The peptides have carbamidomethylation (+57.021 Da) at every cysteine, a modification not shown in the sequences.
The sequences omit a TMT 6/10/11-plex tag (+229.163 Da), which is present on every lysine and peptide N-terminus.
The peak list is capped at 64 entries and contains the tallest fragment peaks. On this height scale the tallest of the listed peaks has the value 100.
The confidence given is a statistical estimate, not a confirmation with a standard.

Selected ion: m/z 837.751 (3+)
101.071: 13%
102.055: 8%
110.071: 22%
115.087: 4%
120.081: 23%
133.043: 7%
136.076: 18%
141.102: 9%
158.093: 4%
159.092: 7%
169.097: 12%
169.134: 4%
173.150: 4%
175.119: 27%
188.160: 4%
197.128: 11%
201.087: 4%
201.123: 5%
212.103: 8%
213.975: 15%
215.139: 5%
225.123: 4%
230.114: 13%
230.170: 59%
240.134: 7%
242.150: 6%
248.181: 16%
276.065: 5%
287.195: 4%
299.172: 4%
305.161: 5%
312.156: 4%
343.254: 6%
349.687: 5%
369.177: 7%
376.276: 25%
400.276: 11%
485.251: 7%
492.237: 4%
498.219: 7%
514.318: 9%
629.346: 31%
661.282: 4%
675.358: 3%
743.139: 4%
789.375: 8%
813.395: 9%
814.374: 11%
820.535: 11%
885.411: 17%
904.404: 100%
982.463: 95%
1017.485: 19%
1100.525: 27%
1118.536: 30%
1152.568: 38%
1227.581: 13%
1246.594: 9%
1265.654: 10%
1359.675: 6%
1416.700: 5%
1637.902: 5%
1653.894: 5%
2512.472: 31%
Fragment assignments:
175.12  y1
485.25  y3
814.37  y6
885.41  y7
982.46  y8
1152.57  y10
1265.65  y11
287.20  b1
400.28  b2
514.32  b3
629.35  b4
789.38  b5
904.40  b6
1017.49  b7
1118.54  b8
1246.59  b9
1359.68  b10
1416.70  b11
158.09  y1-NH3
305.16  y2-NH3
1100.53  b8-H2O
141.10  internal PA-CO
169.10  internal PA
197.13  internal LT-H2O
201.09  internal AE
212.10  internal TQ-H2O
215.14  internal LT
230.11  internal TQ
240.13  internal PAA
242.15  internal QL
276.07  internal DC
299.17  internal QLG
369.18  internal PAAE
498.22  internal PAAEE
661.28  internal PAAEEY
101.07  immonium Q
102.06  immonium E
120.08  immonium F
133.04  immonium C(cam)
136.08  immonium Y
230.17  whole tag
ID: GINDCDLTQLGIPAAEEYFR [confident]
Molecular formula: C107[13C]4H172N27[15N]O36S
Share of listed intensity explained: 77%
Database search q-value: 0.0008
Protein's organism: Homo sapiens
Neutral mass: 2510.231 Da
Residues whose order the peaks leave open: A15-E17, Y18-F19

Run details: The biological material was derived from Homo sapiens. Sample details: material: esophageal biopsy; multiplexed: Barrett's esophagus, paired adjacent normal and non-Barrett's control biopsies. Peptides were produced with trypsin as the protease. The instrument in this experiment was Q Exactive HF-X. Multiply charged fragments may be listed at their singly charged m/z, since the data were charge-deconvoluted.